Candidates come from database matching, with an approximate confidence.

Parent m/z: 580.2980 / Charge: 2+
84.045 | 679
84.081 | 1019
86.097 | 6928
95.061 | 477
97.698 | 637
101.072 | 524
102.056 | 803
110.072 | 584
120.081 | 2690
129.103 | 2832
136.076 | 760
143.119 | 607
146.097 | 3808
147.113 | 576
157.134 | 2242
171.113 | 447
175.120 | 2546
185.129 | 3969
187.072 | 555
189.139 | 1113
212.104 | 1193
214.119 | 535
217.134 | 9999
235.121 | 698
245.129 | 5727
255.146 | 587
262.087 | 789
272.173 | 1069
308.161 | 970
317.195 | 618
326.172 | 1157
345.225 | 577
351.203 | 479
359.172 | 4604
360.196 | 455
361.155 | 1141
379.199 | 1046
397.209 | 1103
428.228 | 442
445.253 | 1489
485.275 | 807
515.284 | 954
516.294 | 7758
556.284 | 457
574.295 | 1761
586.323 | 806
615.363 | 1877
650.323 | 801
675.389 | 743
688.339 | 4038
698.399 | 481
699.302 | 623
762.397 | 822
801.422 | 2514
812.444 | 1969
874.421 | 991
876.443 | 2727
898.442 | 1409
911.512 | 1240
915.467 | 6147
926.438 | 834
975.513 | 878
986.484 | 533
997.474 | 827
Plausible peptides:
1) [Delta:H(2)C(2)]-FANLNEQAAR 85%
Modifications: an acetaldehyde adduct on the N-terminus; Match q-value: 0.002; Residues whose order the peaks leave open: F1-A2
Explained peaks: y1+ = 175.12, y3+ = 317.20, y4+ = 445.25, y5+ = 574.30, y6+ = 688.34, y7+ = 801.42, y8+ = 915.47, b2+ = 245.13, b3+ = 359.17, y4-NH3+ = 428.23, y5-H2O+ = 556.28, y8-NH3+ = 898.44, a1+ = 146.10, a2+ = 217.13, immonium E-H2O = 84.05, immonium L/I = 86.10, immonium Q = 101.07, immonium E = 102.06, immonium F = 120.08

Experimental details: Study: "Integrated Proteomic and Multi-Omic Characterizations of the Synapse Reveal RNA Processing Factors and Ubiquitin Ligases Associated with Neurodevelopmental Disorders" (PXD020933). Species in the dataset: Homo sapiens and Mus musculus. Sample conditions: material: cortex; genotype: wild type; treatment: immunoprecipitation with anti-CUL3; time: adult; extract: immunoprecipitate. Digestion: trypsin. Fragmentation: HCD; instrument: Q Exactive.